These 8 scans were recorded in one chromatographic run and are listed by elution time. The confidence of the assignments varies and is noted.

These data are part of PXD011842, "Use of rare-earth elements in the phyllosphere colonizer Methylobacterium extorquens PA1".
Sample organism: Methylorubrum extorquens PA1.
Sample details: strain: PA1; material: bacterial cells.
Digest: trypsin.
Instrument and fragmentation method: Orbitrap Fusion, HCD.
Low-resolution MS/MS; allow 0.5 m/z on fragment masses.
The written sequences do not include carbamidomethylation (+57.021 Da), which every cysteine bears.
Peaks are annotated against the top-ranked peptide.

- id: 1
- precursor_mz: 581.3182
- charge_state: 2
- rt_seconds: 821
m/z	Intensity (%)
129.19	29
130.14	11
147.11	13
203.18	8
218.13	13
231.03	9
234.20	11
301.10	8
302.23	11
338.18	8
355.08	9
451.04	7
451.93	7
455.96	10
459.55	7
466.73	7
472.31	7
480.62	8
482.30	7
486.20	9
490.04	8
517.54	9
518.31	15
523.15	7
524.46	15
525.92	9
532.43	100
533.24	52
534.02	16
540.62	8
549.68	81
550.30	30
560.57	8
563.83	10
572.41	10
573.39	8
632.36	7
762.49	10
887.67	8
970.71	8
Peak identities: no ion series assigned
Sequence: none found

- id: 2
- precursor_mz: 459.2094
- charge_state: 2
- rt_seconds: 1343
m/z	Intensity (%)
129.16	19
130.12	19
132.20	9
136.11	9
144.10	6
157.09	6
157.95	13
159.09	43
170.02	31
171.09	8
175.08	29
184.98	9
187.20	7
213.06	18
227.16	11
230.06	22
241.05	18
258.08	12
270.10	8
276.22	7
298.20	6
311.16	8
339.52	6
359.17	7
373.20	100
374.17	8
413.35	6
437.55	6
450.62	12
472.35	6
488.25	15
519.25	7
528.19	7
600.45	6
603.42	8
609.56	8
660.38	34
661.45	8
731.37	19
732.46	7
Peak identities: y(1) (175.08) | y(2) (276.22) | y(3) (373.20) | y(4) (488.25) | y(5) (603.42) | y(6) (660.38) | y(7) (731.37) | b(2) (258.08) | y(1)-H2O (157.09) | b(5)-NH3 (528.19) | a(2) (230.06) | y(3) isotope (374.17) | y(6) isotope (661.45) | y(7) isotope (732.46)
Sequence: WAGDDPTR
Match probability: 99%
Modified residues: none; Precursor mass error: +0.4 ppm; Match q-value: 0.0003; Source protein: GTP cyclohydrolase 1 (folE, Q84FV8)

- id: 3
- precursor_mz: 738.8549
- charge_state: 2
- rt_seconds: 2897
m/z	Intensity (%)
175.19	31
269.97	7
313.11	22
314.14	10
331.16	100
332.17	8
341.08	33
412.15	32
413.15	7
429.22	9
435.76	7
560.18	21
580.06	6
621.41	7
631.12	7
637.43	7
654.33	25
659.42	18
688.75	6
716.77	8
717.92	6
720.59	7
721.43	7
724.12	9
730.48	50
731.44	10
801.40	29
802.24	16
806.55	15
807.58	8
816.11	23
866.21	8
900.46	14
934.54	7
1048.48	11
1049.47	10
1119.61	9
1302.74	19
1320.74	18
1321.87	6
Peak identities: y(1) (175.19) | y(2) (331.16) | b(3) (269.97) | b(4) (341.08) | b(5) (412.15) | b(7) (654.33) | b(8) (801.40) | b(9) (900.46) | b(12) (1302.74) | y(3)-NH3 (429.22) | y(5)-NH3 (659.42) | y(6)-NH3 (806.55) | y(7)-NH3 (934.54) | y(8)-NH3 (1048.48) | y(9)-NH3 (1119.61) | b(7)-NH3 (637.43) | a(4) or y(2)-H2O (313.11) | y(4)-NH3 or y(9)-H2O²⁺ (560.18) | b(5) isotope (413.15) | b(8) isotope (802.24) | y(6)-NH3 isotope (807.58)
Sequence: [Gln->pyro-Glu]-QASAANQFVMDRR
Match probability: 99%
Modified residues: cyclisation to pyroglutamate on the N-terminus; Precursor mass error: +0.9 ppm; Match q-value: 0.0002; Source protein: Alcohol dehydrogenase (adhA, Q49134)

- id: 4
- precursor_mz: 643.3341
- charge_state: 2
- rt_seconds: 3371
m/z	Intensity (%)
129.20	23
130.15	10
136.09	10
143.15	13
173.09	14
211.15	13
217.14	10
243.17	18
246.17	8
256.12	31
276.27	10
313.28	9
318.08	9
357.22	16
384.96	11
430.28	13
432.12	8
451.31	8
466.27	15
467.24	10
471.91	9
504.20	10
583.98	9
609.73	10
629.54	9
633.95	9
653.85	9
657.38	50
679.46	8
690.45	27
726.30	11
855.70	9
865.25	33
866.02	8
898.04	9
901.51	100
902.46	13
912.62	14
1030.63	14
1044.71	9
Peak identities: y(4) (432.12) | y(6) (657.38) | y(8) (901.51) | y(8)²⁺ (451.31) | y(9) (1030.63) | b(2) (143.15) | b(3) (256.12) | b(6) (629.54) | b(7) (726.30) | y(1)-H2O (129.20) | a(4) or y(3)-H2O (357.22) | y(8) isotope (902.46)
Sequence: AALEPFPQGPMK
Match probability: 99%
Modified residues: none; Precursor mass error: +0.0 ppm; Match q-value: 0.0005

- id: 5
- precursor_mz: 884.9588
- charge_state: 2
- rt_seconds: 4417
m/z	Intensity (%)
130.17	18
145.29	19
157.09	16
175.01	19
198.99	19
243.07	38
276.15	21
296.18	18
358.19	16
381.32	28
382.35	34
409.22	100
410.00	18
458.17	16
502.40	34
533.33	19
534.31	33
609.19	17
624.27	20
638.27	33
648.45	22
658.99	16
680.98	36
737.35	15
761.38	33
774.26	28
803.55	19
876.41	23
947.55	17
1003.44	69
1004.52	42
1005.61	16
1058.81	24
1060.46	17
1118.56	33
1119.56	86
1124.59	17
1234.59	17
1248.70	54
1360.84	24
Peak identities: y(1) (175.01) | y(2) (276.15) | y(4) (533.33) | y(5) (648.45) | y(6) (761.38) | y(9) (1003.44) | y(9)²⁺ (502.40) | y(10) (1118.56) | y(11)²⁺ (624.27) | y(12) (1360.84) | y(12)²⁺ (680.98) | y(13)²⁺ (737.35) | b(3) (296.18) | b(4) (409.22) | y(1)-H2O (157.09) | a(4) (381.32) | y(9) isotope (1004.52)
Sequence: [Gln->pyro-Glu]-QIAILEDGGKIDQETR
Match probability: 99%
Modified residues: cyclisation to pyroglutamate on the N-terminus; Precursor mass error: +1.6 ppm; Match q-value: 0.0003; Source protein: Aspartyl/glutamyl-tRNA(Asn/Gln) amidotransferase subunit B (gatB, A9VWZ8)

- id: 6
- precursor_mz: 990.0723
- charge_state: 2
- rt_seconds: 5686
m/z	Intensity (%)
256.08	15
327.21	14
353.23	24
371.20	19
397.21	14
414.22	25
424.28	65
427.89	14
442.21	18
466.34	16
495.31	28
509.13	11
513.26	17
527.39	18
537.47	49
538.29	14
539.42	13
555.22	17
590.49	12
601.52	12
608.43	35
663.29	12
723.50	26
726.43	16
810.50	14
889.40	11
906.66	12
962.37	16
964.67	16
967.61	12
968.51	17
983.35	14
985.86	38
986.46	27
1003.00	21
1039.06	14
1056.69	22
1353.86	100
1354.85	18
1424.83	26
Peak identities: y(5) (590.49) | y(10) (985.86) | y(11) (1056.69) | y(14) (1353.86) | y(15) (1424.83) | b(4) (371.20) | b(5) (442.21) | b(6) (555.22) | b(8) (723.50) | b(9) (810.50) | y(10)-NH3 (968.51) | b(4)-H2O (353.23) | b(5)-H2O (424.28) | b(6)-H2O (537.47) | b(7)-H2O (608.43) | a(5) (414.22) | a(6) (527.39) | b(6)-H2O isotope (538.29) | y(14) isotope (1354.85)
Sequence: SVLAALAPSLAPGAAVVLCAK
Match probability: 90%
Modified residues: only the fixed ones; Precursor mass error: +0.8 ppm; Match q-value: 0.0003; Source protein: Glycerol-3-phosphate dehydrogenase [NAD(P)+] (gpsA, A0AAX3WHC7)

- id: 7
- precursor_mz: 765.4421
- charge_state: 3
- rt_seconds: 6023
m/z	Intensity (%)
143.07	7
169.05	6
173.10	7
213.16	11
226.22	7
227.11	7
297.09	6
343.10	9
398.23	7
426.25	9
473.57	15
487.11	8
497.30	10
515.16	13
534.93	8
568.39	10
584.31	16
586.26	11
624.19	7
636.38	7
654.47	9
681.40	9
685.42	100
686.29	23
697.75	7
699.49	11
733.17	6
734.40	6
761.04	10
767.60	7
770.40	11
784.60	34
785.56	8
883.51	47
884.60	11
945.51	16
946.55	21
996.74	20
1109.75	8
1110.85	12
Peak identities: y(6) (685.42) | y(6)²⁺ (343.10) | y(7) (784.60) | y(8) (883.51) | y(9) (996.74) | y(10) (1109.75) | b(2) (173.10) | b(6) (515.16) | b(7) (586.26) | b(8) (699.49) | b(9) (770.40) | b(3)-H2O (226.22) | b(5)-H2O (426.25) | b(6)-H2O (497.30) | b(7)-H2O (568.39) | b(8)-H2O (681.40) | b(13)-H2O²⁺ (534.93) | b(14)-H2O²⁺ (584.31) | y(6) isotope (686.29) | y(7) isotope (785.56) | y(8) isotope (884.60)
Sequence: ATAEAAALASAGTVLLVVPAQTLR
Match probability: 90%
Modified residues: none; Precursor mass error: +1.7 ppm; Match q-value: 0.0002; Source protein: Glycerol-3-phosphate dehydrogenase [NAD(P)+] (gpsA, A0AAX3WHC7)

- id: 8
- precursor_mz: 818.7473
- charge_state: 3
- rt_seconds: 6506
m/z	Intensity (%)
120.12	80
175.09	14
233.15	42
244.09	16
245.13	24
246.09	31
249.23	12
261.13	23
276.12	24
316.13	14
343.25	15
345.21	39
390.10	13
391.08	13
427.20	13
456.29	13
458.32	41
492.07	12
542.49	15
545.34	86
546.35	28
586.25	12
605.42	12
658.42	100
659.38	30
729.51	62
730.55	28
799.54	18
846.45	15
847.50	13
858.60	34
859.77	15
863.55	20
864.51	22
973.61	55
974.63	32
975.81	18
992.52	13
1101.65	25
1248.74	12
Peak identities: y(1) (175.09) | y(2) (246.09) | y(3) (345.21) | y(4) (458.32) | y(5) (545.34) | y(6) (658.42) | y(7) (729.51) | y(8) (858.60) | y(9) (973.61) | y(10) (1101.65) | y(11) (1248.74) | b(2) (261.13) | b(3) (390.10) | b(8) (992.52) | y(10)-H2O²⁺ (542.49) | a(2) (233.15) | y(15)²⁺ or b(7)-NH3 (846.45) | b(14)²⁺ or b(7) (863.55) | imm. F (120.12) | y(5) isotope (546.35) | y(6) isotope (659.38) | y(7) isotope (730.55) | y(8) isotope (859.77) | y(9) isotope (974.63)
Sequence: LFEMENVELTFQDEALSLVAR
Match probability: 99%
Modified residues: none; Precursor mass error: +2.1 ppm; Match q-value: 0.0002; Source protein: ATP-dependent Clp protease ATP-binding subunit ClpX (clpX, A9W5F6)